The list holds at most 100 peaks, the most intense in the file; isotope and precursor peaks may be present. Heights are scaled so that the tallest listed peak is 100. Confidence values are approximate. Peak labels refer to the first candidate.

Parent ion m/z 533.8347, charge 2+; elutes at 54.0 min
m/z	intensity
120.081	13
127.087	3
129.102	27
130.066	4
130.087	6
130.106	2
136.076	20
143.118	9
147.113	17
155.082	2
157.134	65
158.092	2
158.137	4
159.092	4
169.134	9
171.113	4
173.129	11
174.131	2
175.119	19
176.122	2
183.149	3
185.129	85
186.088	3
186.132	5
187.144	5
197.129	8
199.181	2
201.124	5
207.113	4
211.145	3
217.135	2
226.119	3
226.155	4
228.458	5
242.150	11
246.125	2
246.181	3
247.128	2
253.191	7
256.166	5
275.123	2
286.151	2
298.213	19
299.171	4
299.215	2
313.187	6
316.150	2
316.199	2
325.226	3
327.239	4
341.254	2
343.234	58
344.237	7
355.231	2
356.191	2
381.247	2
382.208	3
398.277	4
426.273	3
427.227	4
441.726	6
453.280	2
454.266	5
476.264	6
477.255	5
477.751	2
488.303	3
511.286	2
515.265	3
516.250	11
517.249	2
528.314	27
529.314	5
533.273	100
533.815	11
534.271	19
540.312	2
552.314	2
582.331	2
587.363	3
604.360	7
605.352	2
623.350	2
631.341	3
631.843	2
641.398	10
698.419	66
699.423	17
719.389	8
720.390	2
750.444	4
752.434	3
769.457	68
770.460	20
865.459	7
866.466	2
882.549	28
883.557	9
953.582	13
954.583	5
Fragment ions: 147.113 [y(1)] | 246.181 [y(2)] | 343.234 [y(3)] | 528.314 [y(5)] | 641.398 [y(6)] | 698.419 [y(7)] | 769.457 [y(8)] | 882.549 [y(9)] | 953.582 [y(10)] | 185.129 [b(2)] | 298.213 [b(3)] | 426.273 [b(5)] | 129.102 [y(1)-H2O] | 130.087 [y(1)-NH3] | 325.226 [y(3)-H2O] | 453.280 [y(4)-H2O] | 454.266 [y(4)-NH3] | 511.286 [y(5)-NH3] | 752.434 [y(8)-NH3] | 157.134 [a(2)] | 398.277 [a(5)] | 143.118 [internal GI-CO] | 158.092 [internal GQ-CO] | 169.134 [internal PV-CO] | 171.113 [internal GI] | 186.088 [internal GQ] | 197.129 [internal PV] | 226.119 [internal QP] | 242.150 [internal LAG] | 256.166 [internal ALA] | 299.171 [internal IGQ] | 313.187 [internal ALAG] | 355.231 [internal LAGI] | 356.191 [internal GIGQ] | 382.208 [internal GQPV] | 130.106 [y(1)-H2O isotope] | 158.137 [a(2) isotope] | 186.132 [b(2) isotope] | 299.215 [b(3) isotope] | 344.237 [y(3) isotope] | 529.314 [y(5) isotope] | 699.423 [y(7) isotope] | 770.460 [y(8) isotope] | 883.557 [y(9) isotope] | 954.583 [y(10) isotope]
Likeliest peptide: LALAGIGQPVK
Confidence: 0.99
Competing matches: -
Modifications: none; Calculated mass: 1065.6546 Da; Intensity explained: 65%; Bond coverage: 9 of 10; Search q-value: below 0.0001; Source protein: Targeting protein for Xklp2 (TPX2, Q9ULW0); Residues: 238-248; Species: Homo sapiens; Neutral mass: 1065.655 Da; Residues the ladder does not order: G7-Q8

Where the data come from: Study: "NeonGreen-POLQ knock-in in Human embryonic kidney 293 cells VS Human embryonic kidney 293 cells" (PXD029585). The sample analysed here came from Homo sapiens. Experimental condition: strain: HEK-293T; material: nuclear extract; extract: mNeonGreen-Trap immunoprecipitation. Digestion protease: trypsin. Fragmentation by HCD; spectra measured on Orbitrap Exploris 480.